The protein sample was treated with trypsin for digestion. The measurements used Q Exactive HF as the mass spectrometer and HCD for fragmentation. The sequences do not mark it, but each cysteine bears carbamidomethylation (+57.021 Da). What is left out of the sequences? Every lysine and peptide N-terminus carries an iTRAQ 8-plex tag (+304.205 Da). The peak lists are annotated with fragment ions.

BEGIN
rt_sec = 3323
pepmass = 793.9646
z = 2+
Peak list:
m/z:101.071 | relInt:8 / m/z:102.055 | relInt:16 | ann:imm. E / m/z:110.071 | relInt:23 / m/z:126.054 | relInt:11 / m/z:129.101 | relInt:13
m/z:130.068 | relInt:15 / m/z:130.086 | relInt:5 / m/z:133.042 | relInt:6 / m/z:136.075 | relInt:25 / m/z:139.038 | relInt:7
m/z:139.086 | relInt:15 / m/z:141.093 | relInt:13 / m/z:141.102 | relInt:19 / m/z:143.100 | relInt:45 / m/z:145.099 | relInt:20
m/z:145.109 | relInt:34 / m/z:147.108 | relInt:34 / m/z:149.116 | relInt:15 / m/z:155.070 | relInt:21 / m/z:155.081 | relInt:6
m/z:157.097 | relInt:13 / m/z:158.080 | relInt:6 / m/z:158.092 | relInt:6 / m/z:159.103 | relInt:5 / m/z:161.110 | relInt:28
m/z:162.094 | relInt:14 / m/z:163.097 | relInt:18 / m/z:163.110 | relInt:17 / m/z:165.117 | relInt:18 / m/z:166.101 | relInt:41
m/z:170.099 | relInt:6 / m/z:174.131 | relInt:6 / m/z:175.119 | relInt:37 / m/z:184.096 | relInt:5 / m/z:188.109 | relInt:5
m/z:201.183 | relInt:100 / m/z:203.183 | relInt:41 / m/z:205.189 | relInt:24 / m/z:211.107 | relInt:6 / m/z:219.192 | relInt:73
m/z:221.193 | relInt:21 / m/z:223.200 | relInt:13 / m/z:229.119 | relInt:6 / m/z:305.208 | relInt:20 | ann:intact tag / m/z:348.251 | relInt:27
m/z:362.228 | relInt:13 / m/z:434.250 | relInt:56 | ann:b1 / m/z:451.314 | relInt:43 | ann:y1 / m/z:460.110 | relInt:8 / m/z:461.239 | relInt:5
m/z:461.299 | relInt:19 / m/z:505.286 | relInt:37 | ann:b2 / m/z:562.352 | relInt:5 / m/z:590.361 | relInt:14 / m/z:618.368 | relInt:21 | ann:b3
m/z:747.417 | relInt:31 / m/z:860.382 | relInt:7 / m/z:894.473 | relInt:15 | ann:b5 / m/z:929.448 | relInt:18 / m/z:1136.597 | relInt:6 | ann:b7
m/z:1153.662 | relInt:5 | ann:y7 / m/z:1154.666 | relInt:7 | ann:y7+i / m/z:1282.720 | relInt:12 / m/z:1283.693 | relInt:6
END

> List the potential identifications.
* EAIEFLEK: 90%
* EALEFIEK: 5%
I/L variants: identical fragment masses.

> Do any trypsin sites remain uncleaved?
Missed sites: 0.

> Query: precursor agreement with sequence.
Theoretical m/z = 793.9661, thus error = -1.9 ppm.

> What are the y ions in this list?
y1 and y7.

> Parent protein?
26S proteasome non-ATPase regulatory subunit 13 (Rpn9, Q7KMP8), residues 97 to 104; number of other genes with the same peptide: 2.